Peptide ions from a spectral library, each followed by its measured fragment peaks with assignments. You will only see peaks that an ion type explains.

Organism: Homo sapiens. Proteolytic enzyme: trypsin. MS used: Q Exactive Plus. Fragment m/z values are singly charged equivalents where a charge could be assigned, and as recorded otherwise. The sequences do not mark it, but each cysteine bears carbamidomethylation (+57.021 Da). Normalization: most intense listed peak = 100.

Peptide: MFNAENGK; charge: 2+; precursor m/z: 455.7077
> 102.056 4 immonium E
> 104.053 61 immonium M
> 120.081 18 immonium F
> 129.102 13 y1-H2O
> 130.086 5 y1-NH3
> 147.113 7 y1
> 158.093 3 NA-CO internal
> 186.088 4 NA internal
> 204.135 3 y2
> 251.121 100 a2
> 262.118 5 FN internal
> 279.116 15 b2
> 301.149 3 y3-NH3
> 315.129 5 NAE internal
> 318.177 14 y3
> 390.189 4 y7++
> 393.157 2 b3
> 429.212 4 y4-H2O
> 518.257 22 y5
> 614.291 2 y6-H2O
> 615.273 18 y6-NH3
> 632.300 92 y6
> 762.340 12 y7-NH3
> 779.368 56 y7
Probability: 0.99

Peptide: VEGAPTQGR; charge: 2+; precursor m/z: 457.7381
> 101.072 2 immonium Q
> 102.055 5 immonium E
> 175.119 8 y1
> 187.072 1 EG internal
> 201.124 57 a2
> 229.119 31 b2
> 232.140 4 y2
> 258.109 5 EGA internal
> 286.140 33 b3
> 329.182 9 a4
> 357.177 5 b4
> 360.196 1 y3
> 448.732 2 precursor-H2O++
> 461.247 3 y4
> 540.285 1 y5-H2O
> 541.271 3 y5-NH3
> 558.300 100 y5
> 629.336 4 y6
> 686.358 98 y7
> 797.389 3 y8-H2O
> 815.400 17 y8
Probability: 0.99

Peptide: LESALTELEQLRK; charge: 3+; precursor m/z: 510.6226
> 101.071 2 immonium Q
> 102.055 10 immonium E
> 129.102 14 y1-H2O
> 147.112 7 y1
> 159.076 6 SA internal
> 215.139 61 a2
> 243.134 30 b2
> 565.331 5 y9++
> 635.354 3 y11-H2O++
> 673.389 11 y5
> 786.479 4 y6
> 915.521 4 y7
> 1016.569 36 y8
> 1200.692 14 y10
> 1287.726 100 y11
> 1398.751 20 y12-H2O
> 1416.767 39 y12
Probability: 0.99

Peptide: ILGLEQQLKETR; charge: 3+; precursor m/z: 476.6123
> 102.055 2 immonium E
> 143.118 5 LG-CO internal
> 171.113 3 LG internal
> 175.119 3 y1
> 199.181 25 a2
> 215.139 15 LE-CO internal
> 227.175 7 b2
> 243.134 13 LE internal
> 276.167 8 y2
> 284.197 2 b3
> 300.157 1 GLE internal
> 405.209 4 y3
> 442.753 2 y7-H2O++
> 533.304 5 y4
> 572.819 4 y9++
> 592.326 1 y10-H2O++
> 646.388 6 y5
> 649.356 1 y11-NH3++
> 774.448 6 y6
> 885.479 4 y7-NH3
> 902.505 8 y7
> 1013.536 5 y8-H2O
> 1031.549 15 y8
> 1184.631 4 y10-NH3
> 1201.654 100 y10
> 1314.738 36 y11
Probability: 0.99

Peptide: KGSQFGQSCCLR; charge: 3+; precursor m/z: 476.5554
> 101.071 13 immonium Q
> 120.081 100 immonium F
> 133.043 18 immonium C(cam)
> 175.119 37 y1
> 273.118 3 GSQ internal
> 288.203 10 y2
> 303.158 3 b6++
> 348.153 8 y5++
> 384.187 18 b4-NH3
> 401.215 26 b4
> 403.176 4 y6-H2O++
> 448.233 39 y3
> 531.254 3 b5-NH3
> 548.284 22 b5
> 605.308 31 b6
> 608.265 31 y4
> 695.294 79 y5
> 733.358 9 b7
> 823.344 8 y6
> 863.345 11 y7-NH3
> 880.368 6 y7
Probability: 0.99